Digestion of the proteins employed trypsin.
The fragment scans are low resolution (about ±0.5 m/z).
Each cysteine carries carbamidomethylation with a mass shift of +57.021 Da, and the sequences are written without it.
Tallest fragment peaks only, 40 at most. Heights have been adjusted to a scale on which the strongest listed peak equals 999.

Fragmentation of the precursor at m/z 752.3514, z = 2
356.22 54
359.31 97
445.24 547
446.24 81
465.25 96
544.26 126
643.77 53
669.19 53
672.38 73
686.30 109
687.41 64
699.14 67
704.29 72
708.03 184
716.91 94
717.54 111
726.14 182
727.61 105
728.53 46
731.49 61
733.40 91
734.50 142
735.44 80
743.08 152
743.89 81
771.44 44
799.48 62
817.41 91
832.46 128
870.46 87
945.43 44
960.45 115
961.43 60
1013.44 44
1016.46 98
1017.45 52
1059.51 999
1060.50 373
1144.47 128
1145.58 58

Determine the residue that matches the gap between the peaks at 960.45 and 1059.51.
A gap of 99.06 fits valine (V), residue mass 99.07.

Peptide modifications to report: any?
None.

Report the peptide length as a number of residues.
Its length is 13 residues.

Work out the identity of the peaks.
445.24 = y4, 544.26 = y5 +V, 672.38 = y6 +Q, 771.44 = y7 +V, 733.40 = b6, 832.46 = b7 +V, 960.45 = b8 +Q, 1059.51 = b9 +V, 708.03 = b12(2+) +PEE, 1013.44 = y9-17, 359.31 = a3, 961.43 = b8 iso1, 1060.50 = b9 iso1

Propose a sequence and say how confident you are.
1. KEESMQVQVPEEA - almost certain, 99%

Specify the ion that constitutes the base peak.
The annotation at m/z 1059.51 is b9, which stands for the first 9 residues (KEESMQVQV), charge 1+.